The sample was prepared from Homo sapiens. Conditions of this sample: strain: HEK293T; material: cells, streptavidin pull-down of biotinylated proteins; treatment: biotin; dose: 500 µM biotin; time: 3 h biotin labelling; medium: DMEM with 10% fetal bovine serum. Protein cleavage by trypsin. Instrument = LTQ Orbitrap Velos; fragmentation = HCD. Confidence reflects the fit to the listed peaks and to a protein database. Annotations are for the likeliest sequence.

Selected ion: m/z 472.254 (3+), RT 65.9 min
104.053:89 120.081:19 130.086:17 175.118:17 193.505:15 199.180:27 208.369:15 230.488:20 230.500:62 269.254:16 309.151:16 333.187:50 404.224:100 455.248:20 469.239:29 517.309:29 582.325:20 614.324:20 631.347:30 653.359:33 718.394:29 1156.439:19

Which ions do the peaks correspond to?
175.118 y1 +R
333.187 y3 +SA
404.224 y4 +A
517.309 y5 +L
631.347 y6 +N
582.325 b7
653.359 b8 +A
614.324 y6-17
469.239 int. PAASAA
104.053 imm. M

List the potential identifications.
IPAASAAAMNLASAR
Estimated confidence: almost certain, 99%

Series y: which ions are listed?
y1, y3, y4, y5 and y6.

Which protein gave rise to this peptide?
Serine/arginine repetitive matrix protein 2 (SRRM2, Q9UQ35), residues 2232 to 2246.

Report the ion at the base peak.
The peak at m/z 404.224 comes from y4, that is, the last 4 residues (ASAR), charge 1+.

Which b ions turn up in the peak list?
b7 and b8.